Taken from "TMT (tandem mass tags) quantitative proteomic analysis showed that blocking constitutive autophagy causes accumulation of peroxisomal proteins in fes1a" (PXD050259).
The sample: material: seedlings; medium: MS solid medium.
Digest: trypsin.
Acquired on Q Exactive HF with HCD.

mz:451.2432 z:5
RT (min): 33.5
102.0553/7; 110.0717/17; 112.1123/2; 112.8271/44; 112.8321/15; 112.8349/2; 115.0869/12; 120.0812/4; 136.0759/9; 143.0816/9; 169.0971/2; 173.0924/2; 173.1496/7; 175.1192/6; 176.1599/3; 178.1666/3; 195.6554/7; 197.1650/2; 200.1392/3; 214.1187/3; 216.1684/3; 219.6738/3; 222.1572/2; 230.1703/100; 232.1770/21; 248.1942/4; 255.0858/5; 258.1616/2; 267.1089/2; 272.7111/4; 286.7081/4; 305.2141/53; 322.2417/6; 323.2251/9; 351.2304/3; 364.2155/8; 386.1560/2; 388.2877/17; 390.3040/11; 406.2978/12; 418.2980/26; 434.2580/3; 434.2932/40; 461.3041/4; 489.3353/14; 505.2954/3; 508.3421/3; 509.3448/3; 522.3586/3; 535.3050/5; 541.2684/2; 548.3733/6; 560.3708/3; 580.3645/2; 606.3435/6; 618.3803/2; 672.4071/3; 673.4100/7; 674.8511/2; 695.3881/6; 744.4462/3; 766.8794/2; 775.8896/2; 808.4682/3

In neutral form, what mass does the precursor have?
That works out to 2251.180 Da: (m/z − 1.00728) × 5.

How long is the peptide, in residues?
The peptide is 15 residues long.

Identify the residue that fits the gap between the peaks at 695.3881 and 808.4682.
Here the gap is 113.0801, a match for leucine or isoleucine (L/I) with its residue mass of 113.0841.

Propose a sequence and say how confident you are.
[+304.2071]-IAAAASDHHEHIK[+304.2071]DE (99%)

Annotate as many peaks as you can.
whole tag at 305.21, b1 at 418.30, immonium H at 110.07, b2 at 489.34, a1 at 390.30, immonium E at 102.06, y3 at 695.39, b3 at 560.37, y4 at 808.47, y11+++ at 541.27, y10++ at 775.89, y8++ at 674.85, y10-H2O++ at 766.88

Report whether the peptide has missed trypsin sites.
n = 1; after K13.